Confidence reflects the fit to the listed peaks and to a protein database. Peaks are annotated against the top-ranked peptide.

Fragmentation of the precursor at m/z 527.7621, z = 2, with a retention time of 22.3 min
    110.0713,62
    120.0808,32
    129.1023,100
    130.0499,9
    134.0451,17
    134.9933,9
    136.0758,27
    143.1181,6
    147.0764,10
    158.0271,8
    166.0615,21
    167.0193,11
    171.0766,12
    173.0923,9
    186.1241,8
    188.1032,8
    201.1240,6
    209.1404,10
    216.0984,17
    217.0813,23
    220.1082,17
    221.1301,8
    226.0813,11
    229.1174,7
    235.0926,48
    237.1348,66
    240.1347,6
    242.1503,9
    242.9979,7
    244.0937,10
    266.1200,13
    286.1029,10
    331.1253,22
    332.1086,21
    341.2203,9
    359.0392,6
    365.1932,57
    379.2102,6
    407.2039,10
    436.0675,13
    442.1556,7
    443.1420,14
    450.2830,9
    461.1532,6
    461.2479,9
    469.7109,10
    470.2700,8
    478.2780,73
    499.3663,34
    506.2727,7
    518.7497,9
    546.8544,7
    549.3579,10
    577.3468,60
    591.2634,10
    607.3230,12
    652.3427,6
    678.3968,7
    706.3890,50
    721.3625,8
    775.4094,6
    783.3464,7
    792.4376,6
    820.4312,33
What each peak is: 134.0451 y1 +D, 235.0926 y2 +T, 237.1348 b2 +VH, 365.1932 b3 +Q, 478.2780 b4 +L, 577.3468 b5 +V, 706.3890 b6 +E, 820.4312 b7 +N, 461.2479 b8++ +T, 217.0813 y2-H2O, 331.1253 y3-H2O, 332.1086 y3-NH3, 461.1532 y4-NH3, 469.7109 y8-NH3++, 209.1404 a2, 450.2830 a4, 678.3968 a6, 792.4376 a7, 188.1032 NT-CO internal, 201.1240 VE-CO internal, 216.0984 NT internal, 226.0813 EN-H2O internal, 229.1174 VE internal, 242.1503 QL internal, 244.0937 EN internal, 341.2203 QLV internal, 379.2102 HQL internal, 110.0713 imm H
Proposed peptide: VHQLVENTD
Reliability: near certain
Next best: none close
Precursor mass error: +0.5 ppm
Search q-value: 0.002
Observed mass: 1053.510 Da

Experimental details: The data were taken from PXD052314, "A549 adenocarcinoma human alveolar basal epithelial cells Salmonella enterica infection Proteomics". The study covers Escherichia coli and Homo sapiens. Conditions of this sample: strain: A549; material: cells. A protease was not used on the sample before the peptides were measured. Note that the data were acquired on Orbitrap Exploris 480 with HCD fragmentation.